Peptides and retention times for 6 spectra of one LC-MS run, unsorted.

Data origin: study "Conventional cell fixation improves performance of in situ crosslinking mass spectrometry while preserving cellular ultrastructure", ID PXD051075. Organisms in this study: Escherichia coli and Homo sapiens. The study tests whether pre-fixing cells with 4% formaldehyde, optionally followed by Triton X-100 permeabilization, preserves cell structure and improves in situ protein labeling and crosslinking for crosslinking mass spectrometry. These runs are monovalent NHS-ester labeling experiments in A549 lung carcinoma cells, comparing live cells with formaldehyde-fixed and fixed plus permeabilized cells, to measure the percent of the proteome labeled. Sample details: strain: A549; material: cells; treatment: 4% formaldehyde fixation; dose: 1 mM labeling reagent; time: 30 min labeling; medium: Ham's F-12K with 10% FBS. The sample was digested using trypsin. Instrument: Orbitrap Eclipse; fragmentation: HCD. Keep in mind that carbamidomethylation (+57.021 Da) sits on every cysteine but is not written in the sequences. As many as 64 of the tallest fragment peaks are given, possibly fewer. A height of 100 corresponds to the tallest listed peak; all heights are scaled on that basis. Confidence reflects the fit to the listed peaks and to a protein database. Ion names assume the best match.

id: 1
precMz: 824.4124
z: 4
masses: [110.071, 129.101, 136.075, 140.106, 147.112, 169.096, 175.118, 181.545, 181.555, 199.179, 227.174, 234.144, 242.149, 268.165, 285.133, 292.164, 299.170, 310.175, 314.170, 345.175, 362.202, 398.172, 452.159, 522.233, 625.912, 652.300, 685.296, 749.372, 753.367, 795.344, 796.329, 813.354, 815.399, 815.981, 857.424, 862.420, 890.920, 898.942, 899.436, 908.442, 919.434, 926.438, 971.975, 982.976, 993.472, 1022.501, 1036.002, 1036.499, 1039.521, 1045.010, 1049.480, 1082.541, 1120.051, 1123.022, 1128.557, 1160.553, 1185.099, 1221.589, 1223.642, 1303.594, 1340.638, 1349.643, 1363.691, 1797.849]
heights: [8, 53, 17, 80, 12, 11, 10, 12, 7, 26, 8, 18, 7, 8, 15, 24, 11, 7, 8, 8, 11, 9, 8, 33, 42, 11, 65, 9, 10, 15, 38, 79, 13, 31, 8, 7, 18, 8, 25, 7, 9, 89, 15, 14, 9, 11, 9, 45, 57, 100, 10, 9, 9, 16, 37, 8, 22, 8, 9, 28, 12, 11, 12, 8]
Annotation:
| m/z | ion |
|---|---|
| 110.071 | imm(H) |
| 129.101 | y(1)-H2O |
| 136.075 | imm(Y) |
| 147.112 | y(1) |
| 169.096 | internal PA |
| 199.179 | internal LI-CO |
| 227.174 | internal LI |
| 234.144 | y(2) |
| 242.149 | internal QI |
| 268.165 | internal PAV |
| 292.164 | b(2) |
| 314.170 | internal EK[Propionyl] |
| 345.175 | y(3)-NH3 |
| 362.202 | y(3) |
| 398.172 | y(6)-H2O++ |
| 452.159 | internal QYC |
| 522.233 | y(4) |
| 685.296 | y(5) |
| 795.344 | y(6)-H2O |
| 796.329 | y(6)-NH3 |
| 813.354 | y(6) |
| 857.424 | b(14)++ |
| 898.942 | b(15)-H2O++ |
| 899.436 | b(15)-NH3++ |
| 926.438 | y(7) |
| 971.975 | b(16)++ |
| 1022.501 | y(8)-NH3 |
| 1036.499 | b(17)++ |
| 1039.521 | y(8) |
| 1120.051 | b(18)-NH3++ |
| 1128.557 | b(18)++ |
| 1185.099 | b(19)++ |
| 1223.642 | y(9) |
| 1340.638 | b(11) |
| 1797.849 | b(15)-NH3 |
Candidates, best first:
* YKPAVNQIECHPYLTQEK[Propionyl]LIQYCQSK, probability 90%
RT (min): 112.4

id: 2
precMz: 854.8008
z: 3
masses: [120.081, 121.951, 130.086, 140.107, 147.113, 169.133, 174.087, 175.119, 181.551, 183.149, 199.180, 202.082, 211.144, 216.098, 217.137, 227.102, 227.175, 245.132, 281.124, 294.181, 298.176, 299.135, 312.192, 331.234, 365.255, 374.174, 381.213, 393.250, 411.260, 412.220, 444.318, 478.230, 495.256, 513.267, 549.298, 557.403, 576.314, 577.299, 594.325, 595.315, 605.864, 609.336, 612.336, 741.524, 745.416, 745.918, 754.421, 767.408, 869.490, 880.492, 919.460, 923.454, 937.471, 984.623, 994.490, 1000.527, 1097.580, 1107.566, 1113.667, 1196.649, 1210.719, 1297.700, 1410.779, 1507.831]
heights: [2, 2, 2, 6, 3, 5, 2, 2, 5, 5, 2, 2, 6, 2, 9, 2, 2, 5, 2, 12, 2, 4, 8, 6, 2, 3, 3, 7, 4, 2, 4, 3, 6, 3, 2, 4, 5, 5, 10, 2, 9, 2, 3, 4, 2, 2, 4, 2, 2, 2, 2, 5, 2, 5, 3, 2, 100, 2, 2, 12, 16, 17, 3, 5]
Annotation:
| m/z | ion |
|---|---|
| 120.081 | imm(F) |
| 130.086 | y(1)-NH3 |
| 147.113 | y(1) |
| 217.137 | a(2) |
| 245.132 | b(2) |
| 331.234 | y(2) |
| 374.174 | b(3) |
| 444.318 | y(3) |
| 557.403 | y(4) |
| 605.864 | y(9)++ |
| 741.524 | y(5) |
| 767.408 | internal PEGWK[Propionyl]L |
| 919.460 | b(8)-H2O |
| 937.471 | b(8) |
| 984.623 | y(7) |
| 994.490 | b(17)-H2O++ |
| 1113.667 | y(8) |
| 1210.719 | y(9) |
Candidates, best first:
* IMEFTTTLLNTSPEGWK[Propionyl]LLK[Propionyl]K, probability 85%
* anything else, probability 15%
RT (min): 198.8

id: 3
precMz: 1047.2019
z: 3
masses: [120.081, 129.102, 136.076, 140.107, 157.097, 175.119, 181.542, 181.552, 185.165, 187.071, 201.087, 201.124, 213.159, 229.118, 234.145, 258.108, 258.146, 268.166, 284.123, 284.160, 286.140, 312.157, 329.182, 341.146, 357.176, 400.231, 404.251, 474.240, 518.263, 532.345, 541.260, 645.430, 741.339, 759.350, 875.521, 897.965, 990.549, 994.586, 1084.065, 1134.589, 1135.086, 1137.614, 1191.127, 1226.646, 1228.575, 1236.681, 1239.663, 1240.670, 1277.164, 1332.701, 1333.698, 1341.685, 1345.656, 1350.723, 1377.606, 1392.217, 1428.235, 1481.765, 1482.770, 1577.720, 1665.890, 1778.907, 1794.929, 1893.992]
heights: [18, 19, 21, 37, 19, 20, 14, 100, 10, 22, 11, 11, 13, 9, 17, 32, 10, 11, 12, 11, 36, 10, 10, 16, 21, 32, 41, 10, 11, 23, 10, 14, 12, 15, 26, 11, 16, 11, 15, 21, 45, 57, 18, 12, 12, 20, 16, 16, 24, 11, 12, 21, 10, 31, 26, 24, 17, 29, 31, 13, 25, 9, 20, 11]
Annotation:
| m/z | ion |
|---|---|
| 120.081 | imm(F) |
| 129.102 | a(2) |
| 157.097 | b(2) |
| 185.165 | internal LV-CO |
| 187.071 | internal GE |
| 201.087 | internal EA |
| 201.124 | internal LS |
| 213.159 | internal LV |
| 229.118 | internal VE |
| 234.145 | y(2) |
| 258.108 | internal GEA |
| 258.146 | a(3) |
| 286.140 | b(3) |
| 329.182 | a(4) |
| 357.176 | b(4) |
| 404.251 | y(4) |
| 474.240 | internal TCLV |
| 532.345 | y(5) |
| 645.430 | y(6) |
| 741.339 | b(8)-H2O |
| 759.350 | b(8) |
| 875.521 | y(8) |
| 897.965 | y(15)++ |
| 990.549 | y(9) |
| 1084.065 | y(18)++ |
| 1134.589 | y(19)++ |
| 1135.086 | y(19)++ 13C |
| 1137.614 | y(10) |
| 1191.127 | y(20)++ |
| 1226.646 | y(21)++ |
| 1228.575 | b(12)-H2O |
| 1236.681 | y(11) |
| 1277.164 | y(22)++ |
| 1332.701 | y(12)-H2O |
| 1333.698 | y(12)-NH3 |
| 1341.685 | y(23)++ |
| 1345.656 | b(13) |
| 1350.723 | y(12) |
| 1392.217 | y(24)++ |
| 1481.765 | y(13) |
| 1482.770 | y(13) 13C |
| 1665.890 | y(14) |
| 1794.929 | y(15) |
| 1893.992 | y(16) |
Candidates, best first:
* VGEATETALTCLVEK[Propionyl]MNVFDTELKGLSK, probability 90%
RT (min): 216.6

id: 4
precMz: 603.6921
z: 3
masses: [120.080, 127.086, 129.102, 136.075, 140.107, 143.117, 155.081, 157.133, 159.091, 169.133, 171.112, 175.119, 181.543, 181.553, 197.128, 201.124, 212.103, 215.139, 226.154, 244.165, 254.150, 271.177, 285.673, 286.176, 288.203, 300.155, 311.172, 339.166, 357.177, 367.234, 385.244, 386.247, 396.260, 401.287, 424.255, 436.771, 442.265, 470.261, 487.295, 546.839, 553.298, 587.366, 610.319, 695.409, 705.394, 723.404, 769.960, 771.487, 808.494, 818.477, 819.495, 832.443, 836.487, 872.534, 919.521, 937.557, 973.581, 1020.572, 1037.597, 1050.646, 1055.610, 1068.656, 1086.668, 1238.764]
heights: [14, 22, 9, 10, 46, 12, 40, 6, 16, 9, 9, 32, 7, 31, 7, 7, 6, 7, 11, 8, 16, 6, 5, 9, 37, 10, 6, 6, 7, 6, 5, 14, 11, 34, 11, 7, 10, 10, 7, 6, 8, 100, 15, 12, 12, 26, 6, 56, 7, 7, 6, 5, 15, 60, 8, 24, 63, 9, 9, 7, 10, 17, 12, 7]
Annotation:
| m/z | ion |
|---|---|
| 127.086 | a(2) |
| 143.117 | internal GL-CO |
| 155.081 | b(2) |
| 159.091 | imm(W) |
| 169.133 | internal PV-CO |
| 171.112 | internal GL |
| 175.119 | y(1) |
| 197.128 | internal PV |
| 215.139 | internal LT |
| 226.154 | a(3) |
| 254.150 | b(3) |
| 271.177 | y(2)-NH3 |
| 285.673 | y(4)-NH3++ |
| 286.176 | internal TK[Propionyl] |
| 288.203 | y(2) |
| 300.155 | internal GLE |
| 311.172 | b(4) |
| 357.177 | internal GLEG |
| 367.234 | internal PVGL |
| 385.244 | internal GLLT |
| 386.247 | y(5)++ |
| 396.260 | a(5) |
| 401.287 | y(3) |
| 424.255 | b(5) |
| 436.771 | y(6)++ |
| 487.295 | y(7)++ |
| 553.298 | b(6) |
| 587.366 | y(4) |
| 610.319 | b(7) |
| 695.409 | a(8) |
| 705.394 | b(8)-H2O |
| 723.404 | b(8) |
| 771.487 | y(5) |
| 808.494 | a(9) |
| 818.477 | b(9)-H2O |
| 836.487 | b(9) |
| 872.534 | y(6) |
| 919.521 | b(10)-H2O |
| 973.581 | y(7) |
| 1020.572 | b(11)-H2O |
| 1068.656 | y(8)-H2O |
| 1086.668 | y(8) |
| 1238.764 | y(10)-H2O |
Candidates, best first:
* GPVGLEGLLTTK[Propionyl]WLLR, probability 90%
RT (min): 202.6

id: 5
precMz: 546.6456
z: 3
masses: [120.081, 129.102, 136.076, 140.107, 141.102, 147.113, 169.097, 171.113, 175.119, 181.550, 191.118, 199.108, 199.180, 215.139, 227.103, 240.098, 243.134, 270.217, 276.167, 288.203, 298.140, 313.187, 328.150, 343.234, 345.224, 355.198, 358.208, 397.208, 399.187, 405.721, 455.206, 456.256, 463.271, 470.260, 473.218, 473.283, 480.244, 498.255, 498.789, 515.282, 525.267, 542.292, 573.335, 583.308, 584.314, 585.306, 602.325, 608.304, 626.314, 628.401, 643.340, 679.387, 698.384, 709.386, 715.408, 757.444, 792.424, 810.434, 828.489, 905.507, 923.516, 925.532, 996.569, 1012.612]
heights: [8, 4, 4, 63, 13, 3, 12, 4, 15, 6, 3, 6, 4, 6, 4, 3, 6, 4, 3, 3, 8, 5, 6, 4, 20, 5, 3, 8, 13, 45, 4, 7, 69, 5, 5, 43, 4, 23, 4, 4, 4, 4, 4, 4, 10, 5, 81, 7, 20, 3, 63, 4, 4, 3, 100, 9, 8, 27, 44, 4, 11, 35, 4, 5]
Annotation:
| m/z | ion |
|---|---|
| 171.113 | a(2) |
| 175.119 | y(1) |
| 199.108 | b(2) |
| 215.139 | internal LE-CO |
| 227.103 | internal PE |
| 243.134 | internal LE |
| 288.203 | y(2) |
| 298.140 | internal PEA |
| 313.187 | internal QK[Propionyl] |
| 328.150 | b(3) |
| 345.224 | y(3) |
| 358.208 | y(6)++ |
| 397.208 | b(7)-NH3++ |
| 399.187 | b(4) |
| 405.721 | b(7)++ |
| 456.256 | y(4)-NH3 |
| 470.260 | a(5) |
| 473.283 | y(4) |
| 480.244 | b(5)-H2O |
| 498.255 | b(5) |
| 525.267 | internal PEAVQ |
| 584.314 | y(5)-H2O |
| 602.325 | y(5) |
| 608.304 | b(6)-H2O |
| 626.314 | b(6) |
| 698.384 | y(6)-NH3 |
| 709.386 | internal PEAVQK[Propionyl] |
| 715.408 | y(6) |
| 792.424 | b(7)-H2O |
| 810.434 | b(7) |
| 828.489 | y(7) |
| 905.507 | b(8)-H2O |
| 923.516 | b(8) |
| 1012.612 | y(8) |
Candidates, best first:
* TPEAVQK[Propionyl]LLEQGLR, probability 90%
RT (min): 141.9

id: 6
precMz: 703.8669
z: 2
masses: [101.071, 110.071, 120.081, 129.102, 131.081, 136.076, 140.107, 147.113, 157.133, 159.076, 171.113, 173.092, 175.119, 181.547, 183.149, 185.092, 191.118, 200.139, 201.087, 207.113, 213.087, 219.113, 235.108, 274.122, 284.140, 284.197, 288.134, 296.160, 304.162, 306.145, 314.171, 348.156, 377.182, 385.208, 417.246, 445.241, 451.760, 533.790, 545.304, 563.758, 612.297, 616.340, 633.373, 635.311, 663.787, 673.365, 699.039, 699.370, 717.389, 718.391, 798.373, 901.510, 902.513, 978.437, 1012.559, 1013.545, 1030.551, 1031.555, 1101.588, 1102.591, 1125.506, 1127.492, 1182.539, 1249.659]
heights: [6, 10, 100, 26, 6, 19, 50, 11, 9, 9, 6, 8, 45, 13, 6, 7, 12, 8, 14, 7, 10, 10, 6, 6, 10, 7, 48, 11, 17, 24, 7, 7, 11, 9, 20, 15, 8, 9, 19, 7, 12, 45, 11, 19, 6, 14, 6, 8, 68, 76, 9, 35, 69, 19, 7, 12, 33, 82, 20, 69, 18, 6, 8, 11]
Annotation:
| m/z | ion |
|---|---|
| 101.071 | imm(Q) |
| 120.081 | imm(F) |
| 131.081 | a(2) |
| 159.076 | b(2) |
| 173.092 | internal TA |
| 175.119 | y(1) |
| 191.118 | internal FA-CO |
| 201.087 | internal AE |
| 207.113 | internal SF-CO |
| 219.113 | internal FA |
| 235.108 | internal SF |
| 288.134 | b(3)-H2O |
| 296.160 | internal EK[Propionyl]-H2O |
| 304.162 | y(2) |
| 306.145 | b(3) |
| 314.171 | internal EK[Propionyl] |
| 348.156 | internal FAE |
| 377.182 | b(4) |
| 385.208 | internal AEK[Propionyl] |
| 417.246 | y(3) |
| 545.304 | y(4) |
| 616.340 | y(5) |
| 717.389 | y(6) |
| 901.510 | y(7) |
| 1030.551 | y(8) |
| 1101.588 | y(9) |
Candidates, best first:
* ASFAEK[Propionyl]TAQLER, probability 90%
RT (min): 93.4